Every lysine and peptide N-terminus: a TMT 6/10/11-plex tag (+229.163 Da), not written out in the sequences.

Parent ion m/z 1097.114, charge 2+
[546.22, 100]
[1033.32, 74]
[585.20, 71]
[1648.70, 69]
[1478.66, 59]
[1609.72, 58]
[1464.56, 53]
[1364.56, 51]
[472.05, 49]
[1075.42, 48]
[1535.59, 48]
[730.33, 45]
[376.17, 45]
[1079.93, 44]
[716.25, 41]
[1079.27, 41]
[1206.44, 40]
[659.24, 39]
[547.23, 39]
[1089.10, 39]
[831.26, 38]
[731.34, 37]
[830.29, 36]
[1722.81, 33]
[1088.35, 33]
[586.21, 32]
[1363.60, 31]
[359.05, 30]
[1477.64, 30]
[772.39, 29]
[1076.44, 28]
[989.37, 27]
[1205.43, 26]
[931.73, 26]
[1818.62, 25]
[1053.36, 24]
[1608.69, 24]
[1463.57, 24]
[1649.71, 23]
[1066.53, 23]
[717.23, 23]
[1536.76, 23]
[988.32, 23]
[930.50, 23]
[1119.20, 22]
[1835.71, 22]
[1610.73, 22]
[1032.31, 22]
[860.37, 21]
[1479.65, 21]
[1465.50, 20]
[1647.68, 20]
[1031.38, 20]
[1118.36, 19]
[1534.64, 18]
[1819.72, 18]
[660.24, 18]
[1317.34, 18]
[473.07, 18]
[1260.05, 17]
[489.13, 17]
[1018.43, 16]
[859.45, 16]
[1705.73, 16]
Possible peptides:
  ELLMNGTSSTAEAIGLK, probability 99%
Modified residues: only the fixed ones; Formula: C89[13C]8H167N21[15N]2O31S; Calculated mass: 2192.2128 Da; Explained intensity: 45%; Backbone bonds with an ion: 15 of 16; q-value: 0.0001; Observed mass: 2192.213 Da
Fragment ions: 359.05 (b1) | 376.17 (y1) | 472.05 (b2) | 473.07 (b2 13C) | 489.13 (y2) | 546.22 (y3) | 547.23 (y3 13C) | 585.20 (b3) | 586.21 (b3 13C) | 659.24 (y4) | 660.24 (y4 13C) | 716.25 (b4) | 717.23 (b4 13C) | 730.33 (y5) | 830.29 (b5) | 859.45 (y6) | 930.50 (y7) | 988.32 (b7) | 1031.38 (y8) | 1075.42 (b8) | 1076.44 (b8 13C) | 1118.36 (y9) | 1205.43 (y10) | 1363.60 (y12) | 1463.57 (b12) | 1477.64 (y13) | 1534.64 (b13) | 1608.69 (y14) | 1647.68 (b14)

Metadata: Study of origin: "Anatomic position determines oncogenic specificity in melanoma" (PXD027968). Sample from Homo sapiens. Sample details: strain: WM3918; material: melanoma cells; genotype: CRKL overexpression; extract: anti-V5 immunoprecipitation; multiplexed groups: V5-tagged CRKL bait (6 replicates) and untagged CRKL control (5 replicates). Digested with trypsin. Spectra were recorded on Orbitrap Fusion Lumos using CID fragmentation. Fragment m/z values are accurate only to about 0.5.